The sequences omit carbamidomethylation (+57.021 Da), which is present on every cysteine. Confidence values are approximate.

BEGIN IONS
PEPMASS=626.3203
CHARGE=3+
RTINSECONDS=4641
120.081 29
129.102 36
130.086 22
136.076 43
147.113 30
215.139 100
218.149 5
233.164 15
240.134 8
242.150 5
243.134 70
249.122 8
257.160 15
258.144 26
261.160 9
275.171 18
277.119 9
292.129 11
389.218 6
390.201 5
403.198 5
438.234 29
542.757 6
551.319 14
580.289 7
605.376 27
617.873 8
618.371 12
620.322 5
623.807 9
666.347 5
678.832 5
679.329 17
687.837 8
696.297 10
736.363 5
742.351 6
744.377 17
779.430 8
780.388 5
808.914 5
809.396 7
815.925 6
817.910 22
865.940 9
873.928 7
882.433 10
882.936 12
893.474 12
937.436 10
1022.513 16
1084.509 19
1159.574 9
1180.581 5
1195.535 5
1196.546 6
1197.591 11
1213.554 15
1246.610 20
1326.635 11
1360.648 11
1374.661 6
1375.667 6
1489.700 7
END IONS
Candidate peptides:
1. IEFLQSHENLDIYQK [99%]
Calculated monoisotopic mass: 1875.9367 Da | Precursor mass error: +1.3 ppm | From protein: Importin subunit alpha (LOC113500906, A0A7E5WB24)
Peak assignments:
m/z 120.081: imm. F
m/z 129.102: y1-H2O
m/z 130.086: y1-NH3
m/z 136.076: imm. Y
m/z 147.113: y1
m/z 215.139: a2
m/z 233.164: internal-FL-CO
m/z 242.150: internal-LQ
m/z 243.134: b2
m/z 249.122: internal-EF-CO
m/z 257.160: y2-H2O
m/z 258.144: y2-NH3
m/z 261.160: internal-FL
m/z 275.171: y2
m/z 277.119: internal-EF
m/z 292.129: internal-YQ
m/z 389.218: internal-FLQ
m/z 390.201: b3
m/z 438.234: y3
m/z 551.319: y4
m/z 580.289: y9(2+)
m/z 620.322: prec-H2O(3+)
m/z 623.807: y10(2+)
m/z 666.347: y5
m/z 678.832: y11-H2O(2+)
m/z 679.329: y11-NH3(2+)
m/z 687.837: y11(2+)
m/z 744.377: y12(2+)
m/z 779.430: y6
m/z 808.914: y13-H2O(2+)
m/z 809.396: y13-NH3(2+)
m/z 817.910: y13(2+)
m/z 873.928: y14-NH3(2+)
m/z 882.433: y14(2+)
m/z 882.936: y14(2+) iso1
m/z 893.474: y7
m/z 1022.513: y8
m/z 1159.574: y9
m/z 1246.610: y10
m/z 1326.635: b11
m/z 1374.661: y11
m/z 1375.667: y11 iso1

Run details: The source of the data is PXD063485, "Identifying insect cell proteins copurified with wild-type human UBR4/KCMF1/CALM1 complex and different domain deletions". Organism(s): Trichoplusia ni. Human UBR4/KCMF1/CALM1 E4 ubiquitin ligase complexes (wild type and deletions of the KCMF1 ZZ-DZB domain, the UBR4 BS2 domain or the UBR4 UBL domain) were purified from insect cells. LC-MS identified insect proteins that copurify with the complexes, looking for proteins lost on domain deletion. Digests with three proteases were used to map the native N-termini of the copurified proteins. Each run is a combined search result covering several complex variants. Experimental condition: strain: High Five cells; material: purified recombinant human UBR4/KCMF1/CALM1 complex with copurified insect proteins; extract: HisTrap affinity and size-exclusion purification. Proteolysis: trypsin. Acquired on Orbitrap Exploris 480 with HCD.